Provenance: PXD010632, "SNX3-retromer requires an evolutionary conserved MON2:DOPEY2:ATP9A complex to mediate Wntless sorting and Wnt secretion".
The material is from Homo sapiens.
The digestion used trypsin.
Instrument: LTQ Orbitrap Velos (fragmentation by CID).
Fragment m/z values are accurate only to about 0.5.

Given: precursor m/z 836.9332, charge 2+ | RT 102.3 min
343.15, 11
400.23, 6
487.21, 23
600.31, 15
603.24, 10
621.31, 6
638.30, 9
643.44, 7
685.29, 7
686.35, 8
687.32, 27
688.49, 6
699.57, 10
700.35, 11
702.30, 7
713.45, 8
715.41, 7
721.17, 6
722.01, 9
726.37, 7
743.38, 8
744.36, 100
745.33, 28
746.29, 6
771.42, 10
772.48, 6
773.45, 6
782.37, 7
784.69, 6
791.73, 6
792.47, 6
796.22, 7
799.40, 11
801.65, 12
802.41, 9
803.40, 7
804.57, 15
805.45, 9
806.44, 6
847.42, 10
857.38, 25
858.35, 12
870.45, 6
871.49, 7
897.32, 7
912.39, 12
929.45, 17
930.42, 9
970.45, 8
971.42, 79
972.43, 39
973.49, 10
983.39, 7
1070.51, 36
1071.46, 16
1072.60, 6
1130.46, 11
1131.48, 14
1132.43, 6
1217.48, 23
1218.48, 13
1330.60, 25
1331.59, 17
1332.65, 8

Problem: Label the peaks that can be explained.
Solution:
343.15 b3
400.23 y4
487.21 y5
600.31 y6
603.24 b5
685.29 b6-NH3
687.32 y7
688.49 y7 M+1
702.30 b6
715.41 y14 2+
726.37 y8-H2O
744.36 y8
745.33 y8 M+1
799.40 b7-NH3
857.38 y9
858.35 y9 M+1
912.39 b8-NH3
929.45 b8
930.42 b8 M+1
971.42 y10
972.43 y10 M+1
1070.51 y11
1071.46 y11 M+1
1217.48 y12
1218.48 y12 M+1
1330.60 y13
1331.59 y13 M+1

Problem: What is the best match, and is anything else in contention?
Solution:
1) NEVLM(ox)VNIGSLSTGGR(+10) (prob. 99%)

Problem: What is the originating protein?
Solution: Eukaryotic translation initiation factor 2 subunit 3B (EIF2S3B, Q2VIR3), residues 401 to 416; number of other genes with the same peptide: 1.

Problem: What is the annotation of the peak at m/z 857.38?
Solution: The identity of the m/z 857.38 peak is y9: the last 9 residues (IGSLSTGGR), charge 1+.

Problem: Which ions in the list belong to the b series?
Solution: b3, b5, b6 and b8.

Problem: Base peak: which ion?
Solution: For m/z 744.36, the assignment is y8: the last 8 residues (GSLSTGGR), charge 1+.